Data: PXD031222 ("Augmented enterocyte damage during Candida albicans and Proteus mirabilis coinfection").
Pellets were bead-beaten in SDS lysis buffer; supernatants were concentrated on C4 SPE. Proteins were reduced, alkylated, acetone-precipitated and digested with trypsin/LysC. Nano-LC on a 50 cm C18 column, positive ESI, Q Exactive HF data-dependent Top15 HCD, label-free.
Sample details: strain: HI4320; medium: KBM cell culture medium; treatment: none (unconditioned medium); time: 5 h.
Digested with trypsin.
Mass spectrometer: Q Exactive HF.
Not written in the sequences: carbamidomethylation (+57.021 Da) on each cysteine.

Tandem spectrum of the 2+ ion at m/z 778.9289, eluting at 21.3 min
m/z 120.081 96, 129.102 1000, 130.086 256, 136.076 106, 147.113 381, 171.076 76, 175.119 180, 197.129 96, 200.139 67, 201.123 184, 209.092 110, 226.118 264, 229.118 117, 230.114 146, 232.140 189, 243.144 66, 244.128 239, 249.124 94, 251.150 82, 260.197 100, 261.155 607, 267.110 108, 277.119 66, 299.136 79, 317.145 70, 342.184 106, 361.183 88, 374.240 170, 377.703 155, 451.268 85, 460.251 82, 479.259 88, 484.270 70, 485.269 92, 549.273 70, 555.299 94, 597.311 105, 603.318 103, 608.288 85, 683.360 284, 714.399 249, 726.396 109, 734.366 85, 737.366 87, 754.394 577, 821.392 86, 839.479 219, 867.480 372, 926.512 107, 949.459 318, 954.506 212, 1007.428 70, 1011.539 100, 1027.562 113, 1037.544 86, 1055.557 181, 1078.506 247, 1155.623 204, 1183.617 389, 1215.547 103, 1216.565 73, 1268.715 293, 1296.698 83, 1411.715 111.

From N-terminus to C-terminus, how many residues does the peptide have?
Number of residues: 14.

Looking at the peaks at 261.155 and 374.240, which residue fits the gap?
The interval measures 113.085 and matches leucine or isoleucine (L/I), residue mass 113.084.

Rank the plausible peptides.
RAQQAQALSTQINK
Confidence: 0.99

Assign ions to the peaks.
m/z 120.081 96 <unassigned>, 129.102 1000 <y1-H2O>, 130.086 256 <y1-NH3>, 136.076 106 <unassigned>, 147.113 381 <y1>, 171.076 76 <unassigned>, 175.119 180 <unassigned>, 197.129 96 <unassigned>, 200.139 67 <unassigned>, 201.123 184 <unassigned>, 209.092 110 <unassigned>, 226.118 264 <unassigned>, 229.118 117 <unassigned>, 230.114 146 <unassigned>, 232.140 189 <unassigned>, 243.144 66 <y2-H2O>, 244.128 239 <y2-NH3>, 249.124 94 <unassigned>, 251.150 82 <unassigned>, 260.197 100 <unassigned>, 261.155 607 <y2>, 267.110 108 <unassigned>, 277.119 66 <unassigned>, 299.136 79 <int STQ-H2O>, 317.145 70 <int STQ>, 342.184 106 <unassigned>, 361.183 88 <unassigned>, 374.240 170 <y3>, 377.703 155 <b7 2+>, 451.268 85 <unassigned>, 460.251 82 <unassigned>, 479.259 88 <unassigned>, 484.270 70 <unassigned>, 485.269 92 <y4-NH3>, 549.273 70 <unassigned>, 555.299 94 <b5>, 597.311 105 <unassigned>, 603.318 103 <unassigned>, 608.288 85 <unassigned>, 683.360 284 <b6>, 714.399 249 <unassigned>, 726.396 109 <a7>, 734.366 85 <unassigned>, 737.366 87 <b7-NH3>, 754.394 577 <b7>, 821.392 86 <unassigned>, 839.479 219 <a8>, 867.480 372 <b8>, 926.512 107 <a9>, 949.459 318 <unassigned>, 954.506 212 <b9>, 1007.428 70 <unassigned>, 1011.539 100 <unassigned>, 1027.562 113 <a10>, 1037.544 86 <b10-H2O>, 1055.557 181 <b10>, 1078.506 247 <unassigned>, 1155.623 204 <a11>, 1183.617 389 <b11>, 1215.547 103 <unassigned>, 1216.565 73 <unassigned>, 1268.715 293 <unassigned>, 1296.698 83 <b12>, 1411.715 111 <unassigned>.

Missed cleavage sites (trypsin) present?
Yes, 1: after R1.

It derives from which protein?
Membrane protein (PMI0041, B4F2X7, Proteus mirabilis), residues 392 to 405.

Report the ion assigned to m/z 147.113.
m/z 147.113 = y1; the last residue (K), charge 1+.

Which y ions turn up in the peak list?
y1, y2 and y3.